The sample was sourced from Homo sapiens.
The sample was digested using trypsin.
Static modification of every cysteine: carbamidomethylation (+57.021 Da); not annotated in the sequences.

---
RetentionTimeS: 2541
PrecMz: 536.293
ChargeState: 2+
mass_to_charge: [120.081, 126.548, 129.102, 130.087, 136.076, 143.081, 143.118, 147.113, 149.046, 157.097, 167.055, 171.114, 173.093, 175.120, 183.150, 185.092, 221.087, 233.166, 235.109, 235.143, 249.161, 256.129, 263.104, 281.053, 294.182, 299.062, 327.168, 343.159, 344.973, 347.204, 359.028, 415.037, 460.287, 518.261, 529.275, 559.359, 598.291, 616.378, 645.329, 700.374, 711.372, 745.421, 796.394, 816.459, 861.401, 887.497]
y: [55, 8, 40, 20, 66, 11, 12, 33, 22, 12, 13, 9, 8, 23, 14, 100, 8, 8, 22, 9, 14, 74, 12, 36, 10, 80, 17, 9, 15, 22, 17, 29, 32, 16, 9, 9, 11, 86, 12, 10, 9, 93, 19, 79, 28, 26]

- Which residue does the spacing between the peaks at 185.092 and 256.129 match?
  They sit 71.037 apart, and that matches alanine (A) (residue mass 71.037).

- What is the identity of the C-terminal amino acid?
  Residue: arginine (R).

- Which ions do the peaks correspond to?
  y1 +R at 175.120 | y3 +AT at 347.204 | y4 +L at 460.287 | y5 +V at 559.359 | y6 +G at 616.378 | y7 +E at 745.421 | y8 +A at 816.459 | y9 +A at 887.497 | b2 +(ac)-AA at 185.092 | b3 +A at 256.129 | b4 +A at 327.168 | a2 at 157.097 | AA internal at 143.081 | AT internal at 173.093 | AAAE internal at 343.159

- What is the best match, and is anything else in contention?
  (ac)-AAAAEGVLATR
Match confidence: 99%

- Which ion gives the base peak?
  At m/z 185.092 the ion is b2, which denotes the first 2 residues (AA), charge 1+.

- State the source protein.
  Biogenesis of lysosome-related organelles complex 1 subunit 2 (BLOC1S2, Q6QNY1), residues 2 to 12.